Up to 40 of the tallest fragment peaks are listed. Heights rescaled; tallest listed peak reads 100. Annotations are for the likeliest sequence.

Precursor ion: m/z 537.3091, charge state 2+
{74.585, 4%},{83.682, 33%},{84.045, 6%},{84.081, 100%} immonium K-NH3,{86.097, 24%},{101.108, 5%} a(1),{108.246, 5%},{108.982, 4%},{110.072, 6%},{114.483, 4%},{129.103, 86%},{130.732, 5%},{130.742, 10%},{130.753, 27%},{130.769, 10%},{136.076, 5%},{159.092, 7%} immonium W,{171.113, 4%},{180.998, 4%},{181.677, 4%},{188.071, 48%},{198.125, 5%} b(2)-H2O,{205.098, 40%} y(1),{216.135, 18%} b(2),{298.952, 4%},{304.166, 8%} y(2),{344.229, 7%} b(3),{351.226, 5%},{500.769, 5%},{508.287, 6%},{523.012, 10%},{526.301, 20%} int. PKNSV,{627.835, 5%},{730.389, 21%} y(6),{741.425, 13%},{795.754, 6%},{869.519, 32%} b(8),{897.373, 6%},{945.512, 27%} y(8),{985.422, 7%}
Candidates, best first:
#1 KSKPKNSVW (very high)
Mods: none; Formula: C49H80N14O13; Calculated monoisotopic mass: 1072.6029 Da; Error: +0.7 ppm; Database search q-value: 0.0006; Protein match: GTP-binding protein Rit1 (RIT1, Q92963); Measured neutral mass: 1072.604 Da; Stretches of unproven order: P4-S7

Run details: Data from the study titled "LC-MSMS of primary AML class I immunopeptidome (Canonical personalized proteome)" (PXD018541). The analysed material came from Homo sapiens. About 98 million thawed leukemic blasts were snap-frozen. MHC class I peptides were immunopurified and analysed by label-free LC-MS/MS on a Q Exactive HF, mostly in two technical replicates per sample. Recorded for this sample: material: leukemic blasts; clinical group: acute myeloid leukemia; extract: MHC class I peptides. Prep note: protease digestion skipped. Run on Q Exactive HF.